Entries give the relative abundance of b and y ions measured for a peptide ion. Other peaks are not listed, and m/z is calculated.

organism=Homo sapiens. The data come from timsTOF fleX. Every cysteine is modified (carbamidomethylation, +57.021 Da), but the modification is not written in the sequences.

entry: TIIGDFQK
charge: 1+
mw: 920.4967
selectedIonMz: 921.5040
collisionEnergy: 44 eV
ions:
  422.2398: 609  # y3
  500.2715: 471  # b5
  594.2882: 126  # y5
  707.3723: 999  # y6
  775.3985: 643  # b7
  820.4564: 230  # y7

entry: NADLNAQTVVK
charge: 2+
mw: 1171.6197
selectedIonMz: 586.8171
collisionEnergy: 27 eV
ions:
  301.1143: 827  # b3
  414.1983: 424  # b4
  446.2973: 827  # y4
  528.2413: 515  # b5
  574.3559: 989  # y5
  645.3930: 706  # y6
  759.4359: 999  # y7
  828.3846: 232  # b8
  872.5200: 383  # y8
  987.5469: 565  # y9
  1026.5215: 373  # b10
  1058.5841: 394  # y10

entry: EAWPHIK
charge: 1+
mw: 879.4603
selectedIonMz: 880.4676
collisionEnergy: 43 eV
ions:
  397.2558: 439  # y3
  494.3085: 865  # y4
  621.2780: 634  # b5
  680.3879: 999  # y5
  734.3621: 695  # b6
  751.4250: 865  # y6

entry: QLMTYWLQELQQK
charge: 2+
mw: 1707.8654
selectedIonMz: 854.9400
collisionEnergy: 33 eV
ions:
  403.2299: 602  # y3
  474.2381: 282  # b4
  637.3014: 487  # b5
  645.3566: 819  # y5
  773.4152: 602  # y6
  823.3807: 999  # b6
  886.4993: 756  # y7
  936.4648: 897  # b7
  1072.5786: 819  # y8

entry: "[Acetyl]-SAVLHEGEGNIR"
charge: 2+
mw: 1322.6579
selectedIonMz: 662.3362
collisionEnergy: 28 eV
ions:
  300.1554: 653  # b3
  550.2984: 819  # b5
  736.3624: 948  # b7
  774.3741: 807  # y7
  911.4330: 115  # y8
  1024.5171: 269  # y9
  1036.4694: 999  # b10

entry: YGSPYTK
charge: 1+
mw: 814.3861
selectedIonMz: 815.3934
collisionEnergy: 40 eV
ions:
  308.1241: 686  # b3
  405.1768: 939  # b4
  508.2766: 698  # y4
  568.2402: 999  # b5
  595.3086: 975  # y5
  669.2878: 481  # b6

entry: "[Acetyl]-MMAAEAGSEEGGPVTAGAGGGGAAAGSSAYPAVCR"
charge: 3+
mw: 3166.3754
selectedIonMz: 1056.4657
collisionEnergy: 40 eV
ions:
  305.0988: 529  # b2
  376.1359: 509  # b3
  434.2180: 200  # y3
  447.1730: 789  # b4
  576.2156: 719  # b5
  602.3079: 350  # y5
  647.2527: 659  # b6
  704.2742: 400  # b7
  726.3384: 629  # y16(2+)
  754.8492: 779  # y17(2+)
  765.3712: 210  # y6
  791.3062: 430  # b8
  818.8785: 829  # y19(2+)
  836.4083: 589  # y7
  923.4404: 470  # y8
  1010.4724: 899  # y9
  1049.3915: 569  # b10
  1060.0029: 999  # y25(2+)
  1067.4939: 100  # y10
  1124.5242: 629  # y26(2+)
  1138.5310: 250  # y11
  1209.5681: 669  # y12
  1232.5615: 899  # y28(2+)
  1359.5555: 320  # b14
  1396.6306: 500  # y32(2+)

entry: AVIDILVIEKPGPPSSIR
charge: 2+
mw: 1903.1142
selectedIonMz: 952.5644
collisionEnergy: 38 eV
ions:
  512.3079: 999  # b5
  625.3920: 684  # b6
  656.3726: 413  # y6
  713.3940: 445  # y7
  724.4603: 543  # b7
  810.4468: 869  # y8
  837.5444: 912  # b8
  938.5418: 684  # y9
  1067.5844: 98  # y10
  1180.6685: 348  # y11
  1392.8209: 652  # y13